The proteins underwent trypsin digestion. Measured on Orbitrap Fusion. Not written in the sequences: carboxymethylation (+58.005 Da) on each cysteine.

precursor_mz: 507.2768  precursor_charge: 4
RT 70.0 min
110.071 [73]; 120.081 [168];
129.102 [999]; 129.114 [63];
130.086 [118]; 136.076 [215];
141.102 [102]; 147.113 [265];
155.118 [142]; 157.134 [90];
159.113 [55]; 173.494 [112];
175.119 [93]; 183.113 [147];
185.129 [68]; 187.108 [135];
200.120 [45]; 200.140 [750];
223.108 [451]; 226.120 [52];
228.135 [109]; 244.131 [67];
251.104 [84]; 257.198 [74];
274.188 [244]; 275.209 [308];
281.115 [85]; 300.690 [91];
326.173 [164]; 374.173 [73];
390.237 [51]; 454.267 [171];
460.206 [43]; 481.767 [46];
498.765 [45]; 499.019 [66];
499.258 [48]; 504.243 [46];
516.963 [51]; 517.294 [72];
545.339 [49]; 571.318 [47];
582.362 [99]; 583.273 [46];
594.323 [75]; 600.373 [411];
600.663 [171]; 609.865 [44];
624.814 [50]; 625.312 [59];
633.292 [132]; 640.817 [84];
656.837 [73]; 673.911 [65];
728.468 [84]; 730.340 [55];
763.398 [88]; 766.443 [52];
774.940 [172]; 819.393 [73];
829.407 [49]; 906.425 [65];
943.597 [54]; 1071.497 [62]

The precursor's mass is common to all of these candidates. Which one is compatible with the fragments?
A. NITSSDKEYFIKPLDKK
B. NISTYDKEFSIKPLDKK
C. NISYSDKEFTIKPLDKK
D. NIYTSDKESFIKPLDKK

(C)

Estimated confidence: near certain
Annotation:
- 129.102: y1-H2O
- 200.140: a2
- 223.108: internal SY-CO
- 600.373: y5
- 275.209: y2
- 147.113: y1
- 136.076: immonium Y
- 774.940: y13^2
- 454.267: internal KPLD
- 120.081: immonium F
- 326.173: internal PLD
- 187.108: y3-NH3^2
- 130.086: y1-NH3
- 228.135: b2
- 582.362: y5-H2O
- 300.690: y5^2
- 728.468: y6
- 640.817: b11-H2O^2
- 251.104: internal SY
- 257.198: y2-H2O
- 517.294: y13^3 M+1
- 244.131: internal DK
- 673.911: y11^2
- 516.963: y13^3
- 390.237: y3
- 545.339: y9^2
- 571.318: y14^3
- 609.865: y10^2
- 460.206: b8-H2O^2